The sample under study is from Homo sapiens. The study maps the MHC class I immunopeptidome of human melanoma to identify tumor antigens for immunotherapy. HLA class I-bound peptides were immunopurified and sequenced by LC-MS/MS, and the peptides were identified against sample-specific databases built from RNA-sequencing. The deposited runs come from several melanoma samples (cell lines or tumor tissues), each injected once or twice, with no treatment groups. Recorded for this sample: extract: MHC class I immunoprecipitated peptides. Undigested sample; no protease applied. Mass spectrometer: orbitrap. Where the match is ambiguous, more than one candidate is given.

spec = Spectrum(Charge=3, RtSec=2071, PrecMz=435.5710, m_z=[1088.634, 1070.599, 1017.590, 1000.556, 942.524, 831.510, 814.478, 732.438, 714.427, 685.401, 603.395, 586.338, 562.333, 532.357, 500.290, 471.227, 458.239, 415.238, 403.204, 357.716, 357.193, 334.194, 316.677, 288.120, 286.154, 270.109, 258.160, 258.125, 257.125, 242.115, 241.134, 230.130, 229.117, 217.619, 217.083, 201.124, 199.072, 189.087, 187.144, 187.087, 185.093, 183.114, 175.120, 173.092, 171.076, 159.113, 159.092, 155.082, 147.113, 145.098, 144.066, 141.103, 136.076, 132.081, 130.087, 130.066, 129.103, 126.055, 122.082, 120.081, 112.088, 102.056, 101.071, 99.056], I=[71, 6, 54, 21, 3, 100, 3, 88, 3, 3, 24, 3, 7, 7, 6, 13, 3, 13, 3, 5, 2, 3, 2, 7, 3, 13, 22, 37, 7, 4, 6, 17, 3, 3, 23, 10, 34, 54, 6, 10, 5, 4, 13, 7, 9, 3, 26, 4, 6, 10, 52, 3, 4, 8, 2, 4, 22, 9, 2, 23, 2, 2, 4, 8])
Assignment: DTAWVEATRKK
Est. probability: 99%
Runners-up: none found
Modified residues: none; Chemical formula: C57H93N17O18; Backbone bonds with an ion: 7 of 10; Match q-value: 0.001; Source protein: COP9 signalosome complex subunit 1 (GPS1, Q13098); Measured neutral mass: 1303.691 Da; Order taken from the database: D1-T2, T8-K10
Peak annotations: 147.113 is y1, 532.357 is y4, 603.395 is y5, 732.438 is y6, 831.510 is y7, 1017.590 is y8, 1088.634 is y9, 217.083 is b2, 288.120 is b3, 129.103 is y1-H2O, 130.087 is y1-NH3, 714.427 is y6-H2O, 357.716 is y6-H2O++, 814.478 is y7-NH3, 1000.556 is y8-NH3, 500.290 is y8-H2O++, 586.338 is y10-H2O++, 199.072 is b2-H2O, 270.109 is b3-H2O, 189.087 is a2, 145.098 is int(TA-CO), 155.082 is int(TA-H2O), 173.092 is int(TA), 201.124 is int(VE-CO), 229.117 is int(VE), 230.130 is int(AW-CO), 258.125 is int(AW), 258.160 is int(WV-CO), 286.154 is int(WV), 357.193 is int(AWV), 458.239 is int(TAWV), 102.056 is Imm-E, 112.088 is Imm-R-NH3, 159.092 is Imm-W